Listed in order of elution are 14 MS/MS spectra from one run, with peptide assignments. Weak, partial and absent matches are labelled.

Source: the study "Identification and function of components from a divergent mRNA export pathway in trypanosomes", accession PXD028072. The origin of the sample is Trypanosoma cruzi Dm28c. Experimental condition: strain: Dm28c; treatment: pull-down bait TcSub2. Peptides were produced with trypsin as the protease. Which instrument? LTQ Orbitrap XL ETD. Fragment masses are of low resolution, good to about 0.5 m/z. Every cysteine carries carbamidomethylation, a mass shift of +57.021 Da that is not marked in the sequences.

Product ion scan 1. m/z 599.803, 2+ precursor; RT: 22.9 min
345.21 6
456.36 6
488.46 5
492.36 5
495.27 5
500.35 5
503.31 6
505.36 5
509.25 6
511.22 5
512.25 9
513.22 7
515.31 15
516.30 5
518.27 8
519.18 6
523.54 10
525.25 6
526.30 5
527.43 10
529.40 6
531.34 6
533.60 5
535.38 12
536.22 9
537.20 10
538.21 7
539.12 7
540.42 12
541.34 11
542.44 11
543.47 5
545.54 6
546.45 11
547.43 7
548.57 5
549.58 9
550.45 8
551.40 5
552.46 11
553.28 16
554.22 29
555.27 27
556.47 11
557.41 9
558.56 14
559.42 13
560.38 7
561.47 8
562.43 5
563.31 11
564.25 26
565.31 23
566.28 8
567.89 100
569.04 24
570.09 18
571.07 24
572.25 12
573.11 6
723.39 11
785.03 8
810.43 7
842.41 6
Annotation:
| m/z | ion |
|---|---|
| 345.21 | y3+ +VAR |
| 515.31 | y5+ +AV |
| 723.39 | y7+ +HA |
| 810.43 | y8+ +S |
| 516.30 | y5+ M+1 |
Suggested sequence: [+42.0106]-GGMTSHAAVVAR
Confidence: 0.30
Observed mass: 1197.591 Da

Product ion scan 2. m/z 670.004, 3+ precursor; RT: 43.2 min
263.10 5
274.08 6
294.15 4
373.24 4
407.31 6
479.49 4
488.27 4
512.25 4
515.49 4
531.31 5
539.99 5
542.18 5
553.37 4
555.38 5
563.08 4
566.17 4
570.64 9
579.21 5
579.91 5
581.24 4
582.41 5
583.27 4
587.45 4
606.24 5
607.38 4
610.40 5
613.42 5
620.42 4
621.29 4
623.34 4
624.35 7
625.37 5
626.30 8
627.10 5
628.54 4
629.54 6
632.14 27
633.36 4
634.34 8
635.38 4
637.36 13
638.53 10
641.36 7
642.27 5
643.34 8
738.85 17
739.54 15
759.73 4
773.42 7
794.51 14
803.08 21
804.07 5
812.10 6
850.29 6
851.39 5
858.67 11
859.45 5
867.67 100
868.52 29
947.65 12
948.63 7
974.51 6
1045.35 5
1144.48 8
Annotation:
| m/z | ion |
|---|---|
| 373.24 | y3+ +VVR |
| 488.27 | y4+ +D |
| 587.45 | y5+ +V |
| 773.42 | y7+ +DA |
| 515.49 | y10++ +AGK |
| 738.85 | y14++ |
| 803.08 | y15++ +Q |
| 947.65 | y17++ +CE |
| 632.14 | y17+++ |
| 531.31 | b4+ |
| 850.29 | b7+ +YGV |
| 641.36 | y6-NH3+ |
| 570.64 | y11-H2O++ or y11-NH3++ |
| 626.30 | y17-H2O+++ or y17-NH3+++ |
| 867.67 | y16++ or b16++ |
Suggested sequence: LCEQYGVQAGKDAVDVVR picked at isotope +1
Confidence: 0.99
From protein: Pyrroline-5-carboxylate reductase (TCDM_02525, V5BVR2) | Observed mass: 2006.990 Da (M+1 peak)

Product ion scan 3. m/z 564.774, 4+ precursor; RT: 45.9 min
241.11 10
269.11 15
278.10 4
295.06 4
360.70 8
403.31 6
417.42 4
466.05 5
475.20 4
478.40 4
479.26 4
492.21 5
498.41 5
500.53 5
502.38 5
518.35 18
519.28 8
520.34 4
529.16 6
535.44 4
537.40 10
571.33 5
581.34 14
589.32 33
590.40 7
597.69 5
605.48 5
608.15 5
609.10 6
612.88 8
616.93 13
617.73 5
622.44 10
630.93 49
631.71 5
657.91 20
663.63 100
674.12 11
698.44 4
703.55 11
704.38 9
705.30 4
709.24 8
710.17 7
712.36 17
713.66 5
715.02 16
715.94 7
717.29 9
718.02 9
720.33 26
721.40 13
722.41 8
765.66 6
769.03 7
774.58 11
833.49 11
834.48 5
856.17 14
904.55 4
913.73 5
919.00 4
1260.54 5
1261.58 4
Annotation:
| m/z | ion |
|---|---|
| 403.31 | y3+ +KQK |
| 518.35 | y4+ +D |
| 589.32 | y5+ +A |
| 720.33 | y6+ +M |
| 360.70 | y6++ |
| 833.49 | y7+ +I |
| 605.48 | y10++ +NVY |
| 674.12 | y11++ +H |
| 717.29 | y12++ +S |
| 774.58 | y13++ +N |
| 856.17 | y14++ +Y |
| 663.63 | y16+++ +YN |
| 269.11 | b2+ +[+26.0157]-LE |
| 709.24 | b5+ +YNY |
| 581.34 | b9++ |
| 1260.54 | b10+ +V |
| 630.93 | b10++ |
| 712.36 | b11++ +Y |
| 769.03 | b12++ +I |
| 571.33 | y5-H2O+ |
| 529.16 | b4-NH3+ |
| 241.11 | a2+ |
| 519.28 | y4+ M+1 |
| 590.40 | y5+ M+1 |
| 721.40 | y6+ M+1 |
| 1261.58 | b10+ M+1 |
Suggested sequence: [+26.0157]-LEYNYNSHNVYIMADKQK
Confidence: 0.70
Observed mass: 2255.067 Da

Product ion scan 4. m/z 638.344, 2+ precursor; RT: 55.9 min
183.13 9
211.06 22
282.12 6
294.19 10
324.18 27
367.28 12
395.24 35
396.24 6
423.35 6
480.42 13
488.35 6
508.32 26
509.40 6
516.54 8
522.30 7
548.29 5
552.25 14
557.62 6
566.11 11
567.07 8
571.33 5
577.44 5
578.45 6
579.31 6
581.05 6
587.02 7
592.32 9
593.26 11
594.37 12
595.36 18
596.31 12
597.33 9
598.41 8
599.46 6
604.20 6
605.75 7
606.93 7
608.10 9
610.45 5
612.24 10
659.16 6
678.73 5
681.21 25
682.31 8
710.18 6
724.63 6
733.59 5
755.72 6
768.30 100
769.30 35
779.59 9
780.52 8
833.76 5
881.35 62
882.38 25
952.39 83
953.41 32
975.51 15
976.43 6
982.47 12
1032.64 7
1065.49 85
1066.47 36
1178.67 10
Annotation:
| m/z | ion |
|---|---|
| 294.19 | y2+ +FK |
| 552.25 | y4+ +EE |
| 681.21 | y5+ +E |
| 768.30 | y6+ +S |
| 881.35 | y7+ +L |
| 952.39 | y8+ +A |
| 1065.49 | y9+ +L |
| 1178.67 | y10+ +L |
| 211.06 | b2+ +PL |
| 324.18 | b3+ +L |
| 395.24 | b4+ +A |
| 508.32 | b5+ +L |
| 595.36 | b6+ +S |
| 982.47 | b9+ +EEE |
| 577.44 | b6-H2O+ |
| 183.13 | a2+ |
| 367.28 | a4+ |
| 396.24 | b4+ M+1 |
| 509.40 | b5+ M+1 |
| 682.31 | y5+ M+1 |
| 769.30 | y6+ M+1 |
| 882.38 | y7+ M+1 |
| 953.41 | y8+ M+1 |
| 1066.47 | y9+ M+1 |
Suggested sequence: PLLALSEEEFK
Confidence: 0.99
From protein: Putative 40S ribosomal protein S15 (Tcc2i18.5, Q8ST48) | Observed mass: 1274.673 Da

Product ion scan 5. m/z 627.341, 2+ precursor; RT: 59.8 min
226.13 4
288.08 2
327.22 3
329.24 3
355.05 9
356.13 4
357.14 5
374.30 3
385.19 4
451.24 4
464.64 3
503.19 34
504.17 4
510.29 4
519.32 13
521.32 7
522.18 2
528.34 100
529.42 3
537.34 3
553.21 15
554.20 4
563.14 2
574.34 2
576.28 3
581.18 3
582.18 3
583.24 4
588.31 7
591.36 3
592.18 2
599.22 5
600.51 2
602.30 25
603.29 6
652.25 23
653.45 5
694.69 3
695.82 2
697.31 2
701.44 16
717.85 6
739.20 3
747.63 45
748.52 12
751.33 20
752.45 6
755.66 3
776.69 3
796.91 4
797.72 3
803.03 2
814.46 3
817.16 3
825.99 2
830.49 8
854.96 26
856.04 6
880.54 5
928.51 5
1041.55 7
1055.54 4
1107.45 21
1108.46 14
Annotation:
| m/z | ion |
|---|---|
| 374.30 | y3+ +QVK |
| 503.19 | y4+ +E |
| 602.30 | y5+ +V |
| 701.44 | y6+ +V |
| 830.49 | y7+ +E |
| 1055.54 | y9+ +PQ |
| 528.34 | y9++ |
| 553.21 | b5+ |
| 652.25 | b6+ +V |
| 751.33 | b7+ +V |
| 1107.45 | b10+ +EQV |
| 357.14 | y3-NH3+ |
| 519.32 | y9-H2O++ |
| 504.17 | y4+ M+1 |
| 554.20 | b5+ M+1 |
| 603.29 | y5+ M+1 |
| 752.45 | b7+ M+1 |
| 1108.46 | b10+ M+1 |
Suggested sequence: [+27.9949]-GLPQEVVEQVK
Confidence: 0.90
From protein: pyruvate, phosphate dikinase (TCDM_00696, V5BBD4) | Observed mass: 1252.667 Da

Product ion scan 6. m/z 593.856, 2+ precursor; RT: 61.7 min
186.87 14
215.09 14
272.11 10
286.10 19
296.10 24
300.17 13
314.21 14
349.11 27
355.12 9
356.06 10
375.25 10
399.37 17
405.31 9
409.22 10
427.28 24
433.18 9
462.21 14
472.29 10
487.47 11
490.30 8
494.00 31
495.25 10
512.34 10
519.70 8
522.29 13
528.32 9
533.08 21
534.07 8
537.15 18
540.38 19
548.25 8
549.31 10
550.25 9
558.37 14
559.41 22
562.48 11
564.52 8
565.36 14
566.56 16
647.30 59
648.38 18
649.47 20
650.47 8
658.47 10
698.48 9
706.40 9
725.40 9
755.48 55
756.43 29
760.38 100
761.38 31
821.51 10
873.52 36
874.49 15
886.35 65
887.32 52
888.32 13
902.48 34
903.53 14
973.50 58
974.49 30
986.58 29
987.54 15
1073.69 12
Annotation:
| m/z | ion |
|---|---|
| 349.11 | y3+ +S[+27.9949]SK |
| 462.21 | y4+ +L |
| 647.30 | y6+ +NA |
| 760.38 | y7+ +L |
| 873.52 | y8+ +L |
| 986.58 | y9+ +L |
| 494.00 | y9++ |
| 1073.69 | y10+ +S |
| 314.21 | b3+ +LSL |
| 427.28 | b4+ +L |
| 540.38 | b5+ +L |
| 725.40 | b7+ +NA |
| 296.10 | b3-H2O+ |
| 409.22 | b4-H2O+ |
| 522.29 | b5-H2O+ |
| 821.51 | b8-NH3+ |
| 286.10 | a3+ |
| 399.37 | a4+ |
| 648.38 | y6+ M+1 |
| 761.38 | y7+ M+1 |
| 874.49 | y8+ M+1 |
| 987.54 | y9+ M+1 |
Suggested sequence: LSLLLNALS[+27.9949]SK
Confidence: 0.45
Alternatives: LSLLLNALSS[+27.9949]K (prob. 0.45)
Same sequence; the site is what is uncertain.
From protein: Gim5A protein (TCDM_00118, V5BTC6) | Observed mass: 1185.697 Da

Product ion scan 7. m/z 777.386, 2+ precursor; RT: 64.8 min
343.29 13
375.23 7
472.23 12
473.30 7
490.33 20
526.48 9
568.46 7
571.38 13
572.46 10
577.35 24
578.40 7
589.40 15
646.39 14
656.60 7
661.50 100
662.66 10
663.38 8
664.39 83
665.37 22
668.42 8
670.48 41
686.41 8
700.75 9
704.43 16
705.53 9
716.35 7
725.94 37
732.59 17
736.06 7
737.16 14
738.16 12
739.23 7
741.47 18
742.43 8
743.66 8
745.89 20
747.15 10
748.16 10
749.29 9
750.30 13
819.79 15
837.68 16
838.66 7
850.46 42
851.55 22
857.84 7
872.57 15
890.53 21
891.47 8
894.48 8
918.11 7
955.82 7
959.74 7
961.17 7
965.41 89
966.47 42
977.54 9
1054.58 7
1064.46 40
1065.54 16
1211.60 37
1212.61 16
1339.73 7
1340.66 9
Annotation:
| m/z | ion |
|---|---|
| 577.35 | y5+ |
| 664.39 | y6+ +S |
| 850.46 | y7+ +W |
| 965.41 | y8+ +D |
| 1064.46 | y9+ +V |
| 1211.60 | y10+ +F |
| 1339.73 | y11+ +Q |
| 670.48 | y11++ |
| 343.29 | b3+ +TIQ |
| 490.33 | b4+ +F |
| 589.40 | b5+ +V |
| 704.43 | b6+ +D |
| 890.53 | b7+ +W |
| 977.54 | b8+ +S |
| 646.39 | y6-H2O+ |
| 661.50 | y11-H2O++ |
| 472.23 | b4-H2O+ |
| 571.38 | b5-H2O+ |
| 686.41 | b6-H2O+ |
| 872.57 | b7-H2O+ |
| 578.40 | y5+ M+1 |
| 665.37 | y6+ M+1 |
| 705.53 | b6+ M+1 |
| 851.55 | y7+ M+1 |
| 891.47 | b7+ M+1 |
| 966.47 | y8+ M+1 |
| 1065.54 | y9+ M+1 |
| 1212.61 | y10+ M+1 |
Suggested sequence: TIQFVDWSPT[+27.9949]GFK
Confidence: 0.85
Observed mass: 1552.757 Da

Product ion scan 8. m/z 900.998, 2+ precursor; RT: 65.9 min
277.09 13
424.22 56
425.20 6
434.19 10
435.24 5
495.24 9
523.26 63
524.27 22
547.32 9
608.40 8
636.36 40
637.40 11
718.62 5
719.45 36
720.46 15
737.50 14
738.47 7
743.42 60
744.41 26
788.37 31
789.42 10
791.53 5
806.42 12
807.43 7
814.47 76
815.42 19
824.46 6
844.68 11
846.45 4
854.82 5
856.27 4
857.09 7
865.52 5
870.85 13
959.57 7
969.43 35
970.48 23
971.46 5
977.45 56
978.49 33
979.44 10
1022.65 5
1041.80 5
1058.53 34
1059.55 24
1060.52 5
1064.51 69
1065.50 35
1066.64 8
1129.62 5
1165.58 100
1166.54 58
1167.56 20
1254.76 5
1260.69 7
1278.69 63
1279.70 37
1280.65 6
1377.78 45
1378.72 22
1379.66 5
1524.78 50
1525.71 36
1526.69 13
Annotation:
| m/z | ion |
|---|---|
| 434.19 | y4+ |
| 547.32 | y5+ +I |
| 743.42 | y7+ +PV |
| 814.47 | y8+ +A |
| 977.45 | y9+ +Y |
| 1064.51 | y10+ +S |
| 1165.58 | y11+ +T |
| 1278.69 | y12+ +L |
| 1377.78 | y13+ +V |
| 1524.78 | y14+ +F |
| 277.09 | b2+ +[+26.0157]-IH |
| 424.22 | b3+ +F |
| 523.26 | b4+ +V |
| 636.36 | b5+ +L |
| 737.50 | b6+ +T |
| 824.46 | b7+ +S |
| 1058.53 | b9+ +YA |
| 1254.76 | b11+ +PV |
| 1260.69 | y12-H2O+ |
| 719.45 | b6-H2O+ |
| 806.42 | b7-H2O+ |
| 495.24 | a4+ |
| 608.40 | a5+ |
| 425.20 | b3+ M+1 |
| 524.27 | b4+ M+1 |
| 637.40 | b5+ M+1 |
| 720.46 | b6-H2O+ M+1 |
| 738.47 | b6+ M+1 |
| 744.41 | y7+ M+1 |
| 815.42 | y8+ M+1 |
| 978.49 | y9+ M+1 |
| 1059.55 | b9+ M+1 |
| 1065.50 | y10+ M+1 |
| 1166.54 | y11+ M+1 |
| 1279.70 | y12+ M+1 |
| 1378.72 | y13+ M+1 |
| 1525.71 | y14+ M+1 |
Suggested sequence: [+26.0157]-IHFVLTSYAPVISAEK
Confidence: 0.85
Observed mass: 1799.981 Da

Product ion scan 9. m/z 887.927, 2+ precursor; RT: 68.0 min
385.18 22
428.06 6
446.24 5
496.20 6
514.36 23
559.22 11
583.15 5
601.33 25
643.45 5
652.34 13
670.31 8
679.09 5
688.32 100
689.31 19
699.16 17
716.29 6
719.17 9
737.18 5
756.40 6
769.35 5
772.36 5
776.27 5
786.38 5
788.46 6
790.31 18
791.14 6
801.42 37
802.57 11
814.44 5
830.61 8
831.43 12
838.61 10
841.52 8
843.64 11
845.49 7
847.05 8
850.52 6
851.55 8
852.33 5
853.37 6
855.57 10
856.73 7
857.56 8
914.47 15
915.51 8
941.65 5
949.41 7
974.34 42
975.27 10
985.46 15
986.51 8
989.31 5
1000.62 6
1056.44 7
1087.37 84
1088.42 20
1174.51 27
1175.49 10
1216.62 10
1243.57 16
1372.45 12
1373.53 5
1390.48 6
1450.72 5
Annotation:
| m/z | ion |
|---|---|
| 385.18 | y3+ +PLR |
| 514.36 | y4+ +E |
| 601.33 | y5+ +S |
| 688.32 | y6+ +S |
| 801.42 | y7+ +I |
| 914.47 | y8+ +L |
| 985.46 | y9+ +A |
| 1056.44 | y10+ +A |
| 1216.62 | y11+ +C |
| 446.24 | b3+ +[+27.9949]-CEQ |
| 559.22 | b4+ +L |
| 719.17 | b5+ +C |
| 790.31 | b6+ +A |
| 974.34 | b8+ +AL |
| 1087.37 | b9+ +I |
| 1174.51 | b10+ +S |
| 1390.48 | b12+ +SE |
| 496.20 | y4-H2O+ |
| 670.31 | y6-H2O+ |
| 428.06 | b3-H2O+ |
| 772.36 | b6-H2O+ |
| 1243.57 | b11-H2O+ |
| 689.31 | y6+ M+1 |
| 791.14 | b6+ M+1 |
| 802.57 | y7+ M+1 |
| 915.51 | y8+ M+1 |
| 975.27 | b8+ M+1 |
| 986.51 | y9+ M+1 |
| 1088.42 | b9+ M+1 |
| 1175.49 | b10+ M+1 |
Suggested sequence: [+27.9949]-CEQLCAALISSEPLR
Confidence: 0.90
From protein: Importin N-terminal domain-containing protein (TCDM_07317, V5BAA2) | Observed mass: 1773.839 Da

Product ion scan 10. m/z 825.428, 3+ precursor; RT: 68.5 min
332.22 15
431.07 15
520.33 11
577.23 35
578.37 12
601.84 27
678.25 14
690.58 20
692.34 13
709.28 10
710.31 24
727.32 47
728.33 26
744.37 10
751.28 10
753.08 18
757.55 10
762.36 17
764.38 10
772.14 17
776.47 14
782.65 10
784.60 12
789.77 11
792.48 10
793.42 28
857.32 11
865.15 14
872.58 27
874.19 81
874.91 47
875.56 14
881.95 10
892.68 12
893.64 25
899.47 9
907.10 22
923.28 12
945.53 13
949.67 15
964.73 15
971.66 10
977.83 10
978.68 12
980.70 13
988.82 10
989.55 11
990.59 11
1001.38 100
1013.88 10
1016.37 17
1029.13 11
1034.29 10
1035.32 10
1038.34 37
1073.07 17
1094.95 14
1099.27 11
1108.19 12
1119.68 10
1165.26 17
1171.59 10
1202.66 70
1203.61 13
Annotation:
| m/z | ion |
|---|---|
| 520.33 | y4+ |
| 577.23 | y5+ +G |
| 989.55 | y9+ |
| 874.19 | y16++ |
| 988.82 | y18++ +TQ |
| 727.32 | b7+ |
| 678.25 | b13++ |
| 892.68 | b17++ |
| 1034.29 | b20++ +IGL |
| 709.28 | b7-H2O+ |
| 710.31 | b7-NH3+ |
| 578.37 | y5+ M+1 |
| 728.33 | b7+ M+1 |
Suggested sequence: LQAGQTQPPGYLTEADLIGLMEK picked at isotope +1
Confidence: 0.90
From protein: DNA topoisomerase (TCDM_07092, V5AV88) | Observed mass: 2473.262 Da (M+1 peak)

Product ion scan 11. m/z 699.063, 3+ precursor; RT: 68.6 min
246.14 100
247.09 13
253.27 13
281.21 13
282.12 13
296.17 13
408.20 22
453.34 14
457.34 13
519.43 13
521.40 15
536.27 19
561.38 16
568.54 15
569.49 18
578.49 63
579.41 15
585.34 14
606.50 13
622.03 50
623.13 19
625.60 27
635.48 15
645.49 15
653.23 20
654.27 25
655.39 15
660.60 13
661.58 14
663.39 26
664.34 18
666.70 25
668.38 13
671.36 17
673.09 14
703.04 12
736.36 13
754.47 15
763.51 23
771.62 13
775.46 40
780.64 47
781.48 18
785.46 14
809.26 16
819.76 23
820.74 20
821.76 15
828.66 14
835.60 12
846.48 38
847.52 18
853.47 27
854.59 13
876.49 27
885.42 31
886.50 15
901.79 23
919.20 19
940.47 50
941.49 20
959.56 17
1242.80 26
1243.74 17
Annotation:
| m/z | ion |
|---|---|
| 578.49 | y5+ |
| 828.66 | y7+ +HI |
| 885.42 | y8+ +G |
| 1242.80 | y11+ +PFL |
| 622.03 | y11++ |
| 671.36 | y12++ +V |
| 771.62 | y14++ +VT |
| 901.79 | y16++ +YP |
| 457.34 | b4+ |
| 653.23 | b6+ +PV |
| 754.47 | b7+ +T |
| 853.47 | b8+ +V |
| 703.04 | b13++ |
| 809.26 | b15++ +IV |
| 561.38 | y5-NH3+ |
| 536.27 | b5-H2O+ |
| 736.36 | b7-H2O+ |
| 579.41 | y5+ M+1 |
| 854.59 | b8+ M+1 |
| 886.50 | y8+ M+1 |
| 1243.74 | y11+ M+1 |
Suggested sequence: PPVYPVTVPFLGHIVQFGK
Confidence: 0.99
From protein: Sterol 14-alpha demethylase (CYP51, Q7Z1V1) | Observed mass: 2094.167 Da

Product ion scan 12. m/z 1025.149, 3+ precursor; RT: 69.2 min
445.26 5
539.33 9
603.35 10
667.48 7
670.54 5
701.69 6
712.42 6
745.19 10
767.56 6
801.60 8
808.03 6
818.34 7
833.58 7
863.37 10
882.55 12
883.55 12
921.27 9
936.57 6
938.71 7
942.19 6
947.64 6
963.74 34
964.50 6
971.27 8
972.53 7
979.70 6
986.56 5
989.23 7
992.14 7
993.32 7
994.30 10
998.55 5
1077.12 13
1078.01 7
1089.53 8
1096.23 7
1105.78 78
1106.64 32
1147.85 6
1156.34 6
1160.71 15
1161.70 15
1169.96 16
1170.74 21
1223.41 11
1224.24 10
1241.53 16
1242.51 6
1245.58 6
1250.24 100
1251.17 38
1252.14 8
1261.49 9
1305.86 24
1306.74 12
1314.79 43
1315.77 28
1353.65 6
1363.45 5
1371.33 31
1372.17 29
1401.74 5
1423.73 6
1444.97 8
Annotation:
| m/z | ion |
|---|---|
| 767.56 | y6+ |
| 882.55 | y7+ +D |
| 1245.58 | y10+ +ILH |
| 1401.74 | y12+ +GV |
| 745.19 | y13++ +S |
| 801.60 | y14++ +I |
| 1077.12 | y18++ |
| 1105.78 | y19++ +G |
| 1169.96 | y20++ +E |
| 1250.24 | y21++ +C |
| 1314.79 | y22++ +E |
| 1371.33 | y23++ +L |
| 1444.97 | y24++ +M[+15.9949] |
| 963.74 | y24+++ |
| 445.26 | b4+ |
| 863.37 | b7+ +ECE |
| 1096.23 | b19++ |
| 1305.86 | y22-H2O++ |
| 1241.53 | y21-NH3++ or y21-H2O++ |
Suggested sequence: ALM[+15.9949]LECEGMEQYISGVILHDETVYQK picked at isotope +1
Confidence: 0.98
From protein: Fructose-bisphosphate aldolase (TCDM_01107, V5DRF2) | Observed mass: 3072.425 Da (M+1 peak)

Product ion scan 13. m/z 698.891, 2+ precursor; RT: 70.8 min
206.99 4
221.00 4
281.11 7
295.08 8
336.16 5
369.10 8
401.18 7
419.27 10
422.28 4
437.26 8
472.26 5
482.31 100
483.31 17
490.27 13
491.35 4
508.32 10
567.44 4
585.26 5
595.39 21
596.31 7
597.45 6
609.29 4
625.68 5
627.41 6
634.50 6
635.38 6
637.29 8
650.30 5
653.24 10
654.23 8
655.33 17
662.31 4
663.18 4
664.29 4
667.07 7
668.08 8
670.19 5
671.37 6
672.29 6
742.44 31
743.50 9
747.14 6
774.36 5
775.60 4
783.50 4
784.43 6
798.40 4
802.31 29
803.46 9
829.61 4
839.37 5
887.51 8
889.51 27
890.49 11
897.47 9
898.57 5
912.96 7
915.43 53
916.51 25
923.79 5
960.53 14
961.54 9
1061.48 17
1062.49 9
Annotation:
| m/z | ion |
|---|---|
| 482.31 | y4+ |
| 595.39 | y5+ +L |
| 742.44 | y6+ +F |
| 889.51 | y7+ +F |
| 960.53 | y8+ +A |
| 1061.48 | y9+ +T |
| 336.16 | b3+ +[+27.9949]-HGL |
| 437.26 | b4+ +T |
| 508.32 | b5+ +A |
| 655.33 | b6+ +F |
| 802.31 | b7+ +F |
| 915.43 | b8+ +L |
| 419.27 | b4-H2O+ |
| 490.27 | b5-H2O+ |
| 637.29 | b6-H2O+ |
| 784.43 | b7-H2O+ |
| 897.47 | b8-H2O+ |
| 774.36 | a7+ |
| 483.31 | y4+ M+1 |
| 491.35 | b5-H2O+ M+1 |
| 596.31 | y5+ M+1 |
| 743.50 | y6+ M+1 |
| 803.46 | b7+ M+1 |
| 890.49 | y7+ M+1 |
| 898.57 | b8-H2O+ M+1 |
| 916.51 | b8+ M+1 |
| 961.54 | y8+ M+1 |
| 1062.49 | y9+ M+1 |
Suggested sequence: [+27.9949]-HGLTAFFLPPLR
Confidence: 0.80
Observed mass: 1395.767 Da

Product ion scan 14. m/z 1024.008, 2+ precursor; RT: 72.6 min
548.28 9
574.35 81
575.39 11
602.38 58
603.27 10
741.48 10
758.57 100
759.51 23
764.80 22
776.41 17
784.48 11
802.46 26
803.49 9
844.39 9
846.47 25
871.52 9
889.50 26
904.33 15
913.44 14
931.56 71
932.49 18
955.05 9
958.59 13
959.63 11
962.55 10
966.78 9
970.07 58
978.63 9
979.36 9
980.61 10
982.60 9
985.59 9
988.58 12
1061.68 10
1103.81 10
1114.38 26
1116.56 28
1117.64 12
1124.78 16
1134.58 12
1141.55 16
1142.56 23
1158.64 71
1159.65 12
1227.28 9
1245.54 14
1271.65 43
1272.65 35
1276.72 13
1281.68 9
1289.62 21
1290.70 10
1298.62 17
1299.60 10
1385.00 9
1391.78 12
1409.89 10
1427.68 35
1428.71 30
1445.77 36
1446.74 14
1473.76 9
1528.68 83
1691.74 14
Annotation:
| m/z | ion |
|---|---|
| 602.38 | y6+ |
| 802.46 | y8+ +SI |
| 931.56 | y9+ +E |
| 1158.64 | y11+ +QV |
| 1271.65 | y12+ +L |
| 548.28 | b5+ |
| 776.41 | b7+ +DL |
| 889.50 | b8+ +L |
| 1116.56 | b10+ +QV |
| 1245.54 | b11+ +E |
| 1445.77 | b13+ +SI |
| 784.48 | y8-H2O+ |
| 871.52 | b8-H2O+ |
| 1427.68 | b13-H2O+ |
| 603.27 | y6+ M+1 |
| 803.49 | y8+ M+1 |
| 932.49 | y9+ M+1 |
| 1117.64 | b10+ M+1 |
| 1159.65 | y11+ M+1 |
| 1272.65 | y12+ M+1 |
| 1446.74 | b13+ M+1 |
Suggested sequence: GMMLDDLLQVESIPGSVS[+27.9949]K
Confidence: 0.20
Alternatives: GMMLDDLLQVESIPGS[+27.9949]VSK (prob. 0.20)
Same sequence; the site is what is uncertain.
Observed mass: 2046.001 Da